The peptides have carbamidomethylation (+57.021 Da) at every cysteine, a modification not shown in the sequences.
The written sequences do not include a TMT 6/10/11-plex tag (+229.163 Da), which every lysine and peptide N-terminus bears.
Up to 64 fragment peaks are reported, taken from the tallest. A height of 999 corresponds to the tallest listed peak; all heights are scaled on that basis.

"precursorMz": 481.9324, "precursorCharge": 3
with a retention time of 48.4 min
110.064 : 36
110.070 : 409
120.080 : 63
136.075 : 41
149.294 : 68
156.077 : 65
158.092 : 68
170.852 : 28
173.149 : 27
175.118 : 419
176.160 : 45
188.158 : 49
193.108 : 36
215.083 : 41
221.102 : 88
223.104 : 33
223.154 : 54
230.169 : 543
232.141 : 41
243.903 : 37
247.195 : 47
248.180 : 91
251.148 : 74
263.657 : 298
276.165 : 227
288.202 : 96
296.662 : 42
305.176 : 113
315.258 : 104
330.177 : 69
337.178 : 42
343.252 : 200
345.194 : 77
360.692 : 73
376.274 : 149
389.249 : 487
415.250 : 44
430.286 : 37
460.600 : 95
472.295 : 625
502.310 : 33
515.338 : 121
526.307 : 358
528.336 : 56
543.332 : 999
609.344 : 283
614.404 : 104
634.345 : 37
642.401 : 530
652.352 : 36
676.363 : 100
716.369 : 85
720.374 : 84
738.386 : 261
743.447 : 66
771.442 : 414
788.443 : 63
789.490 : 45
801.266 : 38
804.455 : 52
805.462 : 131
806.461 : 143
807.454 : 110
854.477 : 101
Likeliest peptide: IEAVEM[Oxidation]HLTR, probability 99%
Chemical formula: C59[13C]4H107N16[15N]O19S; Precursor mass error: -0.0 ppm; Bonds covered: 9 of 9; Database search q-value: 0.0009; Precursor neutral mass: 1442.775 Da; Stretches of unproven order: none
Identified fragments: imm. H 110.07 | y1-17 158.09 | y1 175.12 | int. HL-28 223.15 | whole tag 230.17 | int. HL 251.15 | y4^2+ 263.66 | y2 276.17 | y5-64^2+ 305.18 | a1 315.26 | y5^2+ 337.18 | b1 343.25 | y3 389.25 | p-64^3+ 460.60 | b2 472.30 | a3 515.34 | y4 526.31 | b3 543.33 | y5-64 609.34 | a4 614.40 | b4 642.40 | y6-64 738.39 | a5 743.45 | b5 771.44 | b6-64 854.48

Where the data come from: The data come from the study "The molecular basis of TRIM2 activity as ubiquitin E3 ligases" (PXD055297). The study's record names Homo sapiens and Mus musculus. Digest: trypsin. The spectra were recorded with HCD fragmentation.